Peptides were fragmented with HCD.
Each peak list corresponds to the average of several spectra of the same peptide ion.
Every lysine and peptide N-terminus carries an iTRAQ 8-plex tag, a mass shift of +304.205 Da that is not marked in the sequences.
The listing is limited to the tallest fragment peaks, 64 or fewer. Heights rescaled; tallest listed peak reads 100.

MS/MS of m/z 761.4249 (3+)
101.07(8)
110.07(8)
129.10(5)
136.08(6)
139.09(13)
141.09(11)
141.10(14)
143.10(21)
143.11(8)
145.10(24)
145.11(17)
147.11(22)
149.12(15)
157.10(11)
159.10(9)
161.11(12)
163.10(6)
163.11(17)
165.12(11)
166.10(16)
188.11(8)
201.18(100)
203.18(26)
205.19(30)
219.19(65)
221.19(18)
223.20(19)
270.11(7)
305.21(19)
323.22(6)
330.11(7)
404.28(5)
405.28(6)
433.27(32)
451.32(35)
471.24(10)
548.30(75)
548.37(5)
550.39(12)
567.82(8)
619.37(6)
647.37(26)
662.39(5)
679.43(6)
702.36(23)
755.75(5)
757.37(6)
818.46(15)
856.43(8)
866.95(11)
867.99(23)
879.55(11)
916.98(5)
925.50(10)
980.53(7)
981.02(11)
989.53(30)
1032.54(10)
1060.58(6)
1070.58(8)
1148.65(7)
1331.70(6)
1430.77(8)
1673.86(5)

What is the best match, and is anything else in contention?
QDVPSFRPGDTVEVK, confident

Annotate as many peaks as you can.
101.07  immonium Q
270.11  PGD internal
305.21  whole tag
405.28  a1
433.27  b1
451.32  y1
548.30  b2
550.39  y2
567.82  b7 2+
619.37  a3
647.37  b3
679.43  y3
702.36  b10 2+
755.75  parent-NH3 3+
818.46  y12 2+
866.95  b13 2+
867.99  y13 2+
879.55  y5
916.98  y14-NH3 2+
925.50  y14 2+
1148.65  y8

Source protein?
Large ribosomal subunit protein bL19 (rplS, P0A7K6), residues 15 to 29.

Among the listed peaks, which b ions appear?
b1, b2, b3, b7, b10 and b13.

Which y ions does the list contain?
y1, y2, y3, y5, y8, y12, y13 and y14.

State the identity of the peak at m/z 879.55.
The peak at m/z 879.55 is the ion y5, which here means the last 5 residues (TVEVK), charge 1+.